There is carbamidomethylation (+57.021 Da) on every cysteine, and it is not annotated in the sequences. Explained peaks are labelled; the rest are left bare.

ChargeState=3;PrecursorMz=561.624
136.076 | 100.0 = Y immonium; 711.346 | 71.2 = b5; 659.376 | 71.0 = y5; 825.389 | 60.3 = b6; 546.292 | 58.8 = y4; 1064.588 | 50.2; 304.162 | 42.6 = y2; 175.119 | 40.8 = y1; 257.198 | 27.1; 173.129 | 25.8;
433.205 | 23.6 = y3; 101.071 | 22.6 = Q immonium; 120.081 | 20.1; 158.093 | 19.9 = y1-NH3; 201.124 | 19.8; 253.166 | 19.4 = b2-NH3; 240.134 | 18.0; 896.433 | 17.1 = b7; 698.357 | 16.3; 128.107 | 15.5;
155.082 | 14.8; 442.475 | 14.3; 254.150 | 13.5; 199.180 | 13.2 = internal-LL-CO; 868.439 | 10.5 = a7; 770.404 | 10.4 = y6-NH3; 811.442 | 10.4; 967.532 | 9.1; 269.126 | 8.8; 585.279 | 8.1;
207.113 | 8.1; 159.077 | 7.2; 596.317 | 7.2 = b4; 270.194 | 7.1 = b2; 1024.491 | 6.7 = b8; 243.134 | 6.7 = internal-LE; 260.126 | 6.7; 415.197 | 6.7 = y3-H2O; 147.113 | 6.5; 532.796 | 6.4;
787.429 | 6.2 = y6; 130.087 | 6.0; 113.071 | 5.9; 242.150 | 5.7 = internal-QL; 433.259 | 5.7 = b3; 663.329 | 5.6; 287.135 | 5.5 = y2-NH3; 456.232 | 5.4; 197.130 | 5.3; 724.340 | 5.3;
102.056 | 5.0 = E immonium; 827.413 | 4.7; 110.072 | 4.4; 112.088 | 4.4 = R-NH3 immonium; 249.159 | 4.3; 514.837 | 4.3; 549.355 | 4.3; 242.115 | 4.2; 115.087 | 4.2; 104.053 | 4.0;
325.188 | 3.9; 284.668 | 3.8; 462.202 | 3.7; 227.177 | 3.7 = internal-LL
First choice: LRYYDNAQLLEER
Posterior probability: 0.99
Chemical formula: C74H115N21O24
Calculated monoisotopic mass: 1681.8424 Da
Bonds covered: 11 of 12
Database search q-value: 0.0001
Source protein: Cytoplasmic filament protein A (HMPREF9195_01618, A0AA87TEN0)
Position in protein: 390-402
Measured neutral mass: 1681.850 Da
Looks chimeric with: VTGTVYPGVILESHGR, charge 3, m/z 562.31; its peaks: b2 201.124, y4 456.232, y5 585.279, y6 698.357, y7 811.442, y9 967.532, y10 1064.588

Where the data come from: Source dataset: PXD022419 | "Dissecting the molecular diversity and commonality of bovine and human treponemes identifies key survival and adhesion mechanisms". The sample: organism: Treponema sp. T19; material: cell pellet. Proteins were proteolysed with trypsin. Instrument used: Q Exactive.